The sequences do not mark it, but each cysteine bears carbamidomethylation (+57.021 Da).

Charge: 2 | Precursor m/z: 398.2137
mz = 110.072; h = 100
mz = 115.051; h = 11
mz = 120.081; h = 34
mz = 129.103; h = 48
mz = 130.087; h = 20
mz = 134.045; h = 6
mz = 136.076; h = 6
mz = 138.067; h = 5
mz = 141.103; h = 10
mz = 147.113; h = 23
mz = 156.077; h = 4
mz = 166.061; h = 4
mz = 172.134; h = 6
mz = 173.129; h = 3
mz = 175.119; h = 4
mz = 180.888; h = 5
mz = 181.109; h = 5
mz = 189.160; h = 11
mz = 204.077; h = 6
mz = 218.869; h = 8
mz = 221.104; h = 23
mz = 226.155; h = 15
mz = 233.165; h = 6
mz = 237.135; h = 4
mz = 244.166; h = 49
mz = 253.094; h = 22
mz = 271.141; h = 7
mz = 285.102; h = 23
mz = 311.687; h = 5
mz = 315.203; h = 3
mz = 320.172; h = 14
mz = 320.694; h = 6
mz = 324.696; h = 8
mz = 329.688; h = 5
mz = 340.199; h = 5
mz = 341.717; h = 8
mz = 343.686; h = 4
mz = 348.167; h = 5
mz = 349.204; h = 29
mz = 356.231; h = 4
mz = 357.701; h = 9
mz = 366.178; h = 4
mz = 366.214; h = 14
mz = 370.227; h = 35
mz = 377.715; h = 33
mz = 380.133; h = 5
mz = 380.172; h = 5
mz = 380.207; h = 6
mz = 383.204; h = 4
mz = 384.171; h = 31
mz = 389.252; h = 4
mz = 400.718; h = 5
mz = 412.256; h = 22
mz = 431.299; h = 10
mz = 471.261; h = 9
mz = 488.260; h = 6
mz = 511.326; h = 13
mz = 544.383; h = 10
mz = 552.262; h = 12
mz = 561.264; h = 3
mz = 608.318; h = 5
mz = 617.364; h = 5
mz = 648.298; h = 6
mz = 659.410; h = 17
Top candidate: M[Oxidation]HVPAPK
Probability: 0.99
Formula: C35H58N10O9S
Matched intensity: 51%
Bonds covered: 6 of 6
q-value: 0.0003
Protein match: Ribosome biogenesis protein BOP1 (BOP1, Q14137)
Residues: 298-304
Organism: Homo sapiens
Order not fixed by the main ion series: none
Peak identities:
mz = 110.072; h = 100; ion = H immonium
mz = 115.051; h = 11; ion = none
mz = 120.081; h = 34; ion = none
mz = 129.103; h = 48; ion = y1-H2O
mz = 130.087; h = 20; ion = y1-NH3
mz = 134.045; h = 6; ion = none
mz = 136.076; h = 6; ion = none
mz = 138.067; h = 5; ion = none
mz = 141.103; h = 10; ion = none
mz = 147.113; h = 23; ion = y1
mz = 156.077; h = 4; ion = none
mz = 166.061; h = 4; ion = none
mz = 172.134; h = 6; ion = none
mz = 173.129; h = 3; ion = none
mz = 175.119; h = 4; ion = none
mz = 180.888; h = 5; ion = none
mz = 181.109; h = 5; ion = none
mz = 189.160; h = 11; ion = none
mz = 204.077; h = 6; ion = none
mz = 218.869; h = 8; ion = none
mz = 221.104; h = 23; ion = b2-CH4SO
mz = 226.155; h = 15; ion = y2-H2O
mz = 233.165; h = 6; ion = none
mz = 237.135; h = 4; ion = none
mz = 244.166; h = 49; ion = y2
mz = 253.094; h = 22; ion = none
mz = 271.141; h = 7; ion = none
mz = 285.102; h = 23; ion = b2
mz = 311.687; h = 5; ion = none
mz = 315.203; h = 3; ion = y3
mz = 320.172; h = 14; ion = b3-CH4SO
mz = 320.694; h = 6; ion = none
mz = 324.696; h = 8; ion = y6²⁺
mz = 329.688; h = 5; ion = none
mz = 340.199; h = 5; ion = none
mz = 341.717; h = 8; ion = none
mz = 343.686; h = 4; ion = none
mz = 348.167; h = 5; ion = none
mz = 349.204; h = 29; ion = none
mz = 356.231; h = 4; ion = none
mz = 357.701; h = 9; ion = none
mz = 366.178; h = 4; ion = none
mz = 366.214; h = 14; ion = p-CH4SO²⁺
mz = 370.227; h = 35; ion = none
mz = 377.715; h = 33; ion = none
mz = 380.133; h = 5; ion = none
mz = 380.172; h = 5; ion = none
mz = 380.207; h = 6; ion = none
mz = 383.204; h = 4; ion = none
mz = 384.171; h = 31; ion = b3
mz = 389.252; h = 4; ion = none
mz = 400.718; h = 5; ion = none
mz = 412.256; h = 22; ion = y4
mz = 431.299; h = 10; ion = none
mz = 471.261; h = 9; ion = none
mz = 488.260; h = 6; ion = b5-CH4SO
mz = 511.326; h = 13; ion = y5
mz = 544.383; h = 10; ion = none
mz = 552.262; h = 12; ion = b5
mz = 561.264; h = 3; ion = none
mz = 608.318; h = 5; ion = none
mz = 617.364; h = 5; ion = none
mz = 648.298; h = 6; ion = none
mz = 659.410; h = 17; ion = none

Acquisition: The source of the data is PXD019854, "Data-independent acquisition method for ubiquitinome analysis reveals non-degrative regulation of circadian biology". This one is from Homo sapiens. Recorded for this sample: strain: U2OS; material: cells; treatment: MG132 (proteasome inhibitor); dose: 10 µM; time: 4 h; medium: DMEM with 10% fetal bovine serum; extract: diGly (K-ε-GG) antibody enrichment; fraction: pool P2. Protein digestion was performed with trypsin. Spectra were recorded on Q Exactive using HCD fragmentation.